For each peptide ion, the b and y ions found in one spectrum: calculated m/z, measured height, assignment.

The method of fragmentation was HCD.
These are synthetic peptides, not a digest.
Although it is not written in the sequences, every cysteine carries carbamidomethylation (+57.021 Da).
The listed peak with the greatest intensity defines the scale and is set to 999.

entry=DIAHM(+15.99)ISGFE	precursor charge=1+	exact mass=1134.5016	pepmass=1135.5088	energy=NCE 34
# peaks
148.060 (40) <y1>
229.118 (100) <b2>
295.129 (40) <y2>
300.155 (60) <b3>
437.214 (999) <b4>
439.182 (60) <y4>
584.250 (889) <b5>
697.334 (350) <b6>
699.302 (70) <y6>
784.366 (130) <b7>
836.361 (180) <y7>
841.387 (100) <b8>
907.398 (40) <y8>
988.456 (110) <b9>

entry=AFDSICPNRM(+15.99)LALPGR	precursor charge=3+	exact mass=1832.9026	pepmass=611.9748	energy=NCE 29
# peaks
175.119 (80) <y1>
219.113 (160) <b2>
329.193 (70) <y3>
334.140 (80) <b3>
421.172 (50) <b4>
442.277 (30) <y4>
513.314 (60) <y5>
522.293 (20) <y9 2+>
534.256 (30) <b5>
570.819 (360) <y10 2+>
604.763 (20) <b10 2+>
626.398 (20) <y6>
650.834 (599) <y11 2+>
696.824 (10) <b12 2+>
707.376 (220) <y12 2+>
750.892 (430) <y13 2+>
773.434 (20) <y7>
808.406 (999) <y14 2+>
881.940 (40) <y15 2+>

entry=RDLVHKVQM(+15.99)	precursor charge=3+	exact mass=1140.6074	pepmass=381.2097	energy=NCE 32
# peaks
166.053 (270) <y1>
272.135 (869) <b2>
294.112 (40) <y2>
311.177 (180) <b5 2+>
329.671 (50) <y5 2+>
375.224 (380) <b6 2+>
385.219 (999) <b3>
393.180 (20) <y3>
424.759 (250) <b7 2+>
484.288 (719) <b4>
488.788 (40) <b8 2+>
521.275 (100) <y4>
621.347 (420) <b5>
658.334 (80) <y5>
749.442 (40) <b6>

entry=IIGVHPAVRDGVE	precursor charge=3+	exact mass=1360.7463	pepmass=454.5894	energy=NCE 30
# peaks
148.060 (80) <y1>
227.175 (80) <b2>
284.197 (90) <b3>
383.265 (20) <b4>
421.722 (150) <y8 2+>
490.251 (410) <y9 2+>
539.786 (20) <y10 2+>
568.296 (559) <y11 2+>
575.278 (30) <y5>
624.838 (509) <y12 2+>
674.347 (40) <y6>
745.384 (70) <y7>
842.437 (999) <y8>
979.496 (30) <y9>

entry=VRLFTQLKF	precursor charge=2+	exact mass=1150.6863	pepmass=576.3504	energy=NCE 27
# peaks
166.086 (150) <y1>
256.177 (20) <b2>
294.181 (230) <y2>
373.221 (50) <b6 2+>
407.265 (50) <y3>
429.763 (30) <b7 2+>
493.811 (40) <b8 2+>
617.377 (50) <b5>
636.372 (20) <y5>
745.436 (380) <b6>
783.440 (10) <y6>
858.520 (999) <b7>
896.524 (30) <y7>
986.615 (40) <b8>

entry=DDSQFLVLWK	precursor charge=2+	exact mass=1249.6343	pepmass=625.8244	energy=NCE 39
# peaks
147.113 (549) <y1>
231.061 (719) <b2>
318.093 (130) <b3>
333.192 (999) <y2>
446.152 (70) <b4>
446.276 (619) <y3>
545.345 (310) <y4>
593.220 (90) <b5>
658.429 (240) <y5>
706.304 (30) <b6>
805.497 (270) <y6>
933.556 (30) <y7>
1020.588 (30) <y8>